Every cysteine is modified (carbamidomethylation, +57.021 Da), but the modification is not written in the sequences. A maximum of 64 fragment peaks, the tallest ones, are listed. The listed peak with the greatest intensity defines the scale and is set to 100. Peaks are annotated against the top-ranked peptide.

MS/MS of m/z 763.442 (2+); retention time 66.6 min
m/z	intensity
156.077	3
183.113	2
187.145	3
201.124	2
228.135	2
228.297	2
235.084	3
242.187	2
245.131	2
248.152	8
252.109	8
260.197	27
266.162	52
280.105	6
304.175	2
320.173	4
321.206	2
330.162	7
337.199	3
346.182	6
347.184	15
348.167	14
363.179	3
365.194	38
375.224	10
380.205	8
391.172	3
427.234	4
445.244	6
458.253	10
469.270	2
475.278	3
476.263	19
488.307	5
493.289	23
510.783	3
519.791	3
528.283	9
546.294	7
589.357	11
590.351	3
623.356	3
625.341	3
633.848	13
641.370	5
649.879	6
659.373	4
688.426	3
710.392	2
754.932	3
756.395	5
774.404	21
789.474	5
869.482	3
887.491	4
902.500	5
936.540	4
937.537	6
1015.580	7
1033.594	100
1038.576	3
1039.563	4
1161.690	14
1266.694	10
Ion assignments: 260.197 y2; 375.224 y3; 488.307 y4; 589.357 y5; 688.426 y6; 789.474 y7; 936.540 y8; 1033.594 y9; 1161.690 y10; 649.879 y11 2+; 228.135 b2; 365.194 b3; 493.289 b4; 469.270 b8 2+; 1038.576 b9; 519.791 b9 2+; 1266.694 b11; 633.848 b11 2+; 242.187 y2-H2O; 1015.580 y9-H2O; 641.370 y11-NH3 2+; 347.184 b3-H2O; 348.167 b3-NH3; 475.278 b4-H2O; 476.263 b4-NH3; 510.783 b9-H2O 2+; 337.199 a3; 754.932 prec-NH3 2+; 183.113 internal-TV-H2O; 201.124 internal-TV; 245.131 internal-PF; 252.109 internal-NH; 266.162 internal-HK; 380.205 internal-NHK; 445.244 internal-PFTV; 546.294 internal-PFTVT; 659.373 internal-PFTVTI
What it could be:
#1 LNHKPFTVTIDIK: 99%
Matched intensity: 77%
Cleavages seen: 10 of 12
Neutral mass: 1524.869 Da

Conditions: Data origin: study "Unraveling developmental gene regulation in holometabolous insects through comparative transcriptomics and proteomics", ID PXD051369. The sample originates from Bombyx mori. Sample details: material: whole animal; time: pupa, day 3 post-pupation; stage: pupa. For digestion, trypsin was used. Instrument used: Orbitrap Exploris 480. Fragmentation used: HCD.